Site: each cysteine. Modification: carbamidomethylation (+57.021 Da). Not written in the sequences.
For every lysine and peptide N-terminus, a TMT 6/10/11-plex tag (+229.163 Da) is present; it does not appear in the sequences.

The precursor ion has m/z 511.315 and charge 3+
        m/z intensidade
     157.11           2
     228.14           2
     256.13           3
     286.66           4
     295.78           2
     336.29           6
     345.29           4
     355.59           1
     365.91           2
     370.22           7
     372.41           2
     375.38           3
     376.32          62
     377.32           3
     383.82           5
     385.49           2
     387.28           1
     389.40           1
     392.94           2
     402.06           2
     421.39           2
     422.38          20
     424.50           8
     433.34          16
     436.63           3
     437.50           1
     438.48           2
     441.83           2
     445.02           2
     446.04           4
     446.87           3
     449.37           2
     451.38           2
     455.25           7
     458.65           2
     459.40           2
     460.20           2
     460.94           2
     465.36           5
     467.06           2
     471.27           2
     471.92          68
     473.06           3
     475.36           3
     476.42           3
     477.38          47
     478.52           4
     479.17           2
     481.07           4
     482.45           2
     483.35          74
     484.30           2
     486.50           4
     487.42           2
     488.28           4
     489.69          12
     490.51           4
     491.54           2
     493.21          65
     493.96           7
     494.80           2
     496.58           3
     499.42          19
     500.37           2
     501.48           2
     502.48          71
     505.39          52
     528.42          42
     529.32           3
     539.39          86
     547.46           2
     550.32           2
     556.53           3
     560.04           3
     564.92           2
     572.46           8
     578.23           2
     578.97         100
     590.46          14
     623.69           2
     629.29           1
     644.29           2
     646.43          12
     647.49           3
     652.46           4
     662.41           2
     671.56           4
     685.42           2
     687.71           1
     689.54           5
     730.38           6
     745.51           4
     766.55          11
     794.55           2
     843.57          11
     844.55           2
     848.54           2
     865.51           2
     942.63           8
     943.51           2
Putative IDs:
* DNMVLAILGK - 0.98
Mods: only the fixed ones
Backbone bonds with an ion: 5 of 9
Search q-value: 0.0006
From protein: Voltage-gated delayed rectifier potassium channel KCNH4 (KCNH4, Q9UQ05)
Neutral mass: 1530.923 Da
Order not fixed by the main ion series: N2-M3, L5-L8
Ions assigned: 376.32 y1, 433.34 y2, 843.57 y6, 422.38 y6++, 942.63 y7, 471.92 y7++, 345.29 b1, 590.46 b3, 550.32 b8++, 578.97 b9++, 528.42 y3-H2O, 505.39 p-H2O+++, 377.32 y1 iso1, 529.32 y3-H2O iso1, 844.55 y6 iso1, 943.51 y7 iso1

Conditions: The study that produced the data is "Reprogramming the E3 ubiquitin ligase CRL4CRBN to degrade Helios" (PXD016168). The biological material was derived from Homo sapiens. Experimental condition: run type: fraction series; strain: Jurkat; material: cells; health: T-cell acute lymphoblastic leukemia cell line; time: 4 hours; tmt channels: vehicle (DMSO) x3, ALV1 1 µM, ALV2 1 µM; fraction: 19. Protease for the digest: trypsin. Instrument: Orbitrap Fusion Lumos, CID. Fragments were measured at unit resolution, so match them within 0.5 m/z.